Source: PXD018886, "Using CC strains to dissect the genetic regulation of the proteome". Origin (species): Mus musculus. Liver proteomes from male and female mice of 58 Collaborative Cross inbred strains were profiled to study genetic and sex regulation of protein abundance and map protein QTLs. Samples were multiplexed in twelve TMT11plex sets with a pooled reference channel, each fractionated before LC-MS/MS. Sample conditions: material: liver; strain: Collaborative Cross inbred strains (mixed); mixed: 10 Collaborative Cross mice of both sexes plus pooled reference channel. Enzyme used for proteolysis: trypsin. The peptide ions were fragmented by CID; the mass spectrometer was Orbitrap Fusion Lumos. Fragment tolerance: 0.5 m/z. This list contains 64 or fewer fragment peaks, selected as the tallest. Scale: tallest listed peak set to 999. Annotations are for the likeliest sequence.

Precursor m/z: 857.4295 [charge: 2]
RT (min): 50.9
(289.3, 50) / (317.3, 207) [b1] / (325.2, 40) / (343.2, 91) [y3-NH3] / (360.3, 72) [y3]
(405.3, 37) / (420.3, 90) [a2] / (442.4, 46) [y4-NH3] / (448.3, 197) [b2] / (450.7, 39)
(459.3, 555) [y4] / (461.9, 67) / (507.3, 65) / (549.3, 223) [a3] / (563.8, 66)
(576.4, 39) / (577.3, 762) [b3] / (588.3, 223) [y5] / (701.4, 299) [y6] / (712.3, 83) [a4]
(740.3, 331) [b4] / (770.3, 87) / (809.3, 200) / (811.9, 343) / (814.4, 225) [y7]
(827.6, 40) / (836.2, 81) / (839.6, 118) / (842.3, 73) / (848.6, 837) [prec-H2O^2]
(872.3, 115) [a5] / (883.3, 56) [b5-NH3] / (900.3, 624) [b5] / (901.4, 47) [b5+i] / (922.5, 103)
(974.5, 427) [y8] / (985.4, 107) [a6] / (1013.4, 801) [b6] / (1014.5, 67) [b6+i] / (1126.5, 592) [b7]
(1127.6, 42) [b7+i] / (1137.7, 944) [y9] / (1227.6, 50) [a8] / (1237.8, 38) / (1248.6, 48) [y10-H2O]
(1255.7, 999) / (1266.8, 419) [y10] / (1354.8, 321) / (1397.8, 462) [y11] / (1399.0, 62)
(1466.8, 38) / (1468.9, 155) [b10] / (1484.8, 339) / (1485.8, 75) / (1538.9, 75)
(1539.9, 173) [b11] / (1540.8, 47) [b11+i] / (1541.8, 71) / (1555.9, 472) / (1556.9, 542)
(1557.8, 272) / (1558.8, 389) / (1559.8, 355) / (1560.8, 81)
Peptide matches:
1) [TMT6plex]-SMEYC[Carbamidomethyl]IIEVNAR, probability 0.99
Formula: C70[13C]4H121N18[15N]O23S2
Calculated monoisotopic mass: 1712.8429 Da
Precursor error: +0.9 ppm
Share of listed intensity explained: 63%
Protein match: Carbamoyl-phosphate synthase [ammonia], mitochondrial (Cps1, Q8C196)
Position in protein: 707-718
Species: Mus musculus
Measured neutral mass: 1712.844 Da
Peptide ends: one end was not made by the enzyme